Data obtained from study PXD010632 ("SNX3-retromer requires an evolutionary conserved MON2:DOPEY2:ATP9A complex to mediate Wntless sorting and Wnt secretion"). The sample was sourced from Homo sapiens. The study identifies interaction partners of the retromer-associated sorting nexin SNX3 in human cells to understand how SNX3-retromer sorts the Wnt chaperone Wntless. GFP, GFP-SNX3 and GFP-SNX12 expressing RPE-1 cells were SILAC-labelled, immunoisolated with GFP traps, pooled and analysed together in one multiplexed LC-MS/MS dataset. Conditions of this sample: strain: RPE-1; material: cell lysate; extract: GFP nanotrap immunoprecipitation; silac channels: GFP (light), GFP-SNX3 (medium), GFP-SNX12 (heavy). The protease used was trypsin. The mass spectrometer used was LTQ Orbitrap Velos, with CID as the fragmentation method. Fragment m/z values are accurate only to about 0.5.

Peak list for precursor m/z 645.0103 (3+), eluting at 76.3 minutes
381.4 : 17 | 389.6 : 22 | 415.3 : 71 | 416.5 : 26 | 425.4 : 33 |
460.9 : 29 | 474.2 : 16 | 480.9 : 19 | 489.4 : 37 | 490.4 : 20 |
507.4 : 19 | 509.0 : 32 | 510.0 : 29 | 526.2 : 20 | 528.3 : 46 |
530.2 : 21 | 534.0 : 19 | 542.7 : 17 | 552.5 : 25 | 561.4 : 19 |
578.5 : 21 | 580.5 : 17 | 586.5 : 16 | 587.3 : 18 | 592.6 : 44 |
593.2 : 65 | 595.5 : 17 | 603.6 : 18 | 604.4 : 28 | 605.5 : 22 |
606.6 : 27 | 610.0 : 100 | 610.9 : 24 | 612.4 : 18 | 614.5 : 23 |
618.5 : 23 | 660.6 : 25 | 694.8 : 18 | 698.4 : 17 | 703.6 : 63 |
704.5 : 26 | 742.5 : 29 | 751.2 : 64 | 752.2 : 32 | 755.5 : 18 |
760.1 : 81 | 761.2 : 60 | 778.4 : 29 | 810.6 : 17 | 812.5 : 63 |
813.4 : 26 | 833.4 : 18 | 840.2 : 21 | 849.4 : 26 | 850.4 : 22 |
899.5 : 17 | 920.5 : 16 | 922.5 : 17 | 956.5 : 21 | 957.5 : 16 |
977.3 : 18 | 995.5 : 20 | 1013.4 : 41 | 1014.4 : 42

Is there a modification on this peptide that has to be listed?
Yes. The peptide carries the following: a heavy SILAC label on R20.

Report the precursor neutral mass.
The m/z less the proton mass (1.00728), all multiplied by 3, is 1932.009 Da.

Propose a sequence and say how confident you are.
AHLTVGQAAAGGSGNLLTER[Label:13C(6)15N(4)] (prob. 99%)

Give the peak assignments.
- b17++, 760.1
- y3+, 415.3
- y7+, 812.5
- b16++, 703.6
- y4+, 528.3
- y10+, 1013.4
- b11++, 489.4
- b9++, 425.4
- b8+, 778.4
- b10++, 460.9
- b9+, 849.4
- y7+ iso1, 813.4
- b8++, 389.6
- y9+, 956.5
- y12++, 578.5
- b13++ or b6-H2O+, 561.4
- y10++, 507.4
- y6+, 755.5
- y8+, 899.5
- b18++, 810.6
- b10+, 920.5
- y9+ iso1, 957.5

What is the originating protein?
Plakophilin-2 (PKP2, Q99959), residues 317 to 336.